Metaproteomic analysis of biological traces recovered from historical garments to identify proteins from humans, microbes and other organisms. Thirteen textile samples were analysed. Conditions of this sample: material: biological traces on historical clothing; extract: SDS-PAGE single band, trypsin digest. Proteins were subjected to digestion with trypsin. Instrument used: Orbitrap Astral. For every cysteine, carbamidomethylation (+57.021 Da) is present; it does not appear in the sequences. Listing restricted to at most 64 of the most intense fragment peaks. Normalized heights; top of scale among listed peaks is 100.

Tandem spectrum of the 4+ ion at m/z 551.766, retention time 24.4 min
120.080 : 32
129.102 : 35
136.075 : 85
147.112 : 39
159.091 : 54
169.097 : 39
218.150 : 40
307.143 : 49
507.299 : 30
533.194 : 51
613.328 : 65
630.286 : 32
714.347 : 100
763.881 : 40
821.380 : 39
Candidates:
- LRLDDWELRDDVQNECK	highly likely
Modified residues: only the fixed ones; Monoisotopic mass: 2203.0328 Da; Share of listed intensity explained: 57%; Bonds covered: 5 of 16; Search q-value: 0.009; Stretches of unproven order: L1-D5, W6-D11, Q13-E15
Peak assignments:
129.102	y1-H2O
147.112	y1
159.091	imm. W
307.143	y2
613.328	b5
630.286	y10-NH3 2+
714.347	b11 2+
763.881	b12 2+